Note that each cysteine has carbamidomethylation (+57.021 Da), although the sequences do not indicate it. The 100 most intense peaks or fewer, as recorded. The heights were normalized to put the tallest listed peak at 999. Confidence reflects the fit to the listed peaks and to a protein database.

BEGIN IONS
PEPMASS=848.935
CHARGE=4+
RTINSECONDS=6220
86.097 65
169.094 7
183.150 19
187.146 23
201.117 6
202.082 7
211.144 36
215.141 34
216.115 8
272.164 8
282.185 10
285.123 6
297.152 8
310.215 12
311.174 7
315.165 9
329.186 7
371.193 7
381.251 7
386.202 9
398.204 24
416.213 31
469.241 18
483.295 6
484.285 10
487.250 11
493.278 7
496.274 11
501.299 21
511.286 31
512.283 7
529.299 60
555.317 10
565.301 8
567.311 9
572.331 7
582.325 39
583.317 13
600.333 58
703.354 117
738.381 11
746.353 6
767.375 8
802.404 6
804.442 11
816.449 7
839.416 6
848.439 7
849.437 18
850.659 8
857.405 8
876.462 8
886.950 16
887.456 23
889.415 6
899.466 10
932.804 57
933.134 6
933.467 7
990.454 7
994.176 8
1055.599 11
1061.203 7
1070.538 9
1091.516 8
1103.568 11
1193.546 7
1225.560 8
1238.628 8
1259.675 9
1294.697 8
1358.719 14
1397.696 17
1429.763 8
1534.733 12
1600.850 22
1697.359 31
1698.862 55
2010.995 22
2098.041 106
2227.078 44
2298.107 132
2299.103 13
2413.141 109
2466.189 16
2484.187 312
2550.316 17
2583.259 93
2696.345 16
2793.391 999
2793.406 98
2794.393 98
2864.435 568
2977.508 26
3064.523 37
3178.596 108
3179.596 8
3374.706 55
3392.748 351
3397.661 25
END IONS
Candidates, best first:
1. LTNSLAPLVADAESTHGDLLDRLTADIGCTPR (prob. 99%)
Mods: only the fixed ones; Chemical formula: C143H238N42O51S; Theoretical neutral mass: 3391.7042 Da; Cleavages seen: 21 of 31; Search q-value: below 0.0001; Stretches of unproven order: L1-T2, T15-H16, L19-D21, A25-D26, I27-R32
Interpreted peaks: 2793.391 is y26+, 2864.435 is y27+, 2484.187 is y23+, 2298.107 is y21+, 703.354 is y6+, 2413.141 is y22+, 3178.596 is y30+, 2098.041 is y19+, 2794.393 is y26+ M+1, 2583.259 is y24+, 86.097 is imm(L/I), 529.299 is b5+, 600.333 is b6+, 1698.862 is y15-NH3+, 2227.078 is y20+, 582.325 is b6-H2O+, 3064.523 is y29+, 211.144 is PL internal, 215.141 is b2+, 511.286 is b5-H2O+, 416.213 is b4+, 2977.508 is y28+, 398.204 is b4-H2O+, 187.146 is a2+, 887.456 is y16++ M+1, 2010.995 is y18+, 1600.850 is y14+, 183.150 is PL-CO internal, 2696.345 is y25+, 886.950 is y16++, 2466.189 is y23-H2O+, 583.317 is b6-NH3+, 2299.103 is y21+ M+1, 310.215 is PLV internal, 1103.568 is y10+, 496.274 is PLVAD internal, 899.466 is y25+++, 567.311 is PLVADA internal, 1259.675 is y11+, 386.202 is NSLA internal, 315.165 is NSL internal, 3179.596 is y30+ M+1, 329.186 is b3+, 990.454 is y9+, 381.251 is APLV internal, 202.082 is NS internal, 311.174 is b3-H2O+, 802.404 is b16-NH3++, 839.416 is b17++, 889.415 is y8+

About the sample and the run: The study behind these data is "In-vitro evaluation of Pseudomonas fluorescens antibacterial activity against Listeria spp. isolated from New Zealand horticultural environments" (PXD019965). Sample from Pseudomonas fluorescens. Recorded for this sample: material: cells; medium: BHI broth; time: 24 h growth; extract: whole-cell lysate, tryptic digest. The digestion used trypsin. Source instrument: TripleTOF 6600.